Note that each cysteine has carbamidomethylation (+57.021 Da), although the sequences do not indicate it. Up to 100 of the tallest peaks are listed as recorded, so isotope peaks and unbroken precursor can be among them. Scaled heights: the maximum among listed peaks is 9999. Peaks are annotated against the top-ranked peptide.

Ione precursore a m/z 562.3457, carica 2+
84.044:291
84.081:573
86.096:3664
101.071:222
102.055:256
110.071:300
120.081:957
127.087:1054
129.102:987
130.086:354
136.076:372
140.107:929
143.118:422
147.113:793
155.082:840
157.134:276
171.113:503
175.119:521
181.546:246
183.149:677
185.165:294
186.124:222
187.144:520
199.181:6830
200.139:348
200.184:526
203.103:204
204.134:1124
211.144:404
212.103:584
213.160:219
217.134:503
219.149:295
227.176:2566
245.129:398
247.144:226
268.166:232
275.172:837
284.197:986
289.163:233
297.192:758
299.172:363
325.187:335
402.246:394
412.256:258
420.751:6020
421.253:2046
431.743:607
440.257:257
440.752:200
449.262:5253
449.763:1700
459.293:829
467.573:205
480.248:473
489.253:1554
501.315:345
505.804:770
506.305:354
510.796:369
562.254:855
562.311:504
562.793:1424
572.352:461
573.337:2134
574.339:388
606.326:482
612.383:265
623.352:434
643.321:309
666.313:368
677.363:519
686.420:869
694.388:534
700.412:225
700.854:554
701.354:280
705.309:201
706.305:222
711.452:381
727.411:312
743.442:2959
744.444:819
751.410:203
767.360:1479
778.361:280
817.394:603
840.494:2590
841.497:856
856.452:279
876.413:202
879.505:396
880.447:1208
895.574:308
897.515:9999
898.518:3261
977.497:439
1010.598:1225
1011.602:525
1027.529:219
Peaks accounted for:
y1	147.113
y2	204.134
y3	275.172
y4	459.293
y5	573.337
y6	686.420
y7	743.442
y8	840.494
y8^2	420.751
y9	897.515
y9^2	449.262
y10	1010.598
y10^2	505.804
b2	227.176
b3	284.197
y1-H2O	129.102
y1-NH3	130.086
y2-H2O	186.124
y9-NH3^2	440.752
a2	199.181
internal GP-CO	127.087
internal LG-CO	143.118
internal GP	155.082
internal LG	171.113
internal GPG	212.103
internal LGP	268.166
internal NK[+56.0262]	299.172
internal LGPG	325.187
internal LNK[+56.0262]	412.256
K-NH3 immonium	84.081
L/I immonium	86.096
a2 isotope	200.184
y8^2 isotope	421.253
y9^2 isotope	449.763
y10^2 isotope	506.305
y5 isotope	574.339
y7 isotope	744.444
y8 isotope	841.497
y9 isotope	898.518
y10 isotope	1011.602
Assignment: ILGPGLNK[+56.0262]AGK, probable, 90%
Theoretical neutral mass: 1122.6761 Da
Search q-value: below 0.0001
Organism: Homo sapiens
Precursor neutral mass: 1122.677 Da
Residues the ladder does not order: none

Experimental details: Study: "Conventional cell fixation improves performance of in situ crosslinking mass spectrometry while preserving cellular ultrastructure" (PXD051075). The study covers Escherichia coli and Homo sapiens. Sample details: strain: A549; material: cells; treatment: 4% formaldehyde fixation; dose: 1 mM labeling reagent; time: 30 min labeling; medium: Ham's F-12K with 10% FBS. The peptides result from digestion with trypsin. Spectra were recorded on Orbitrap Eclipse using HCD fragmentation.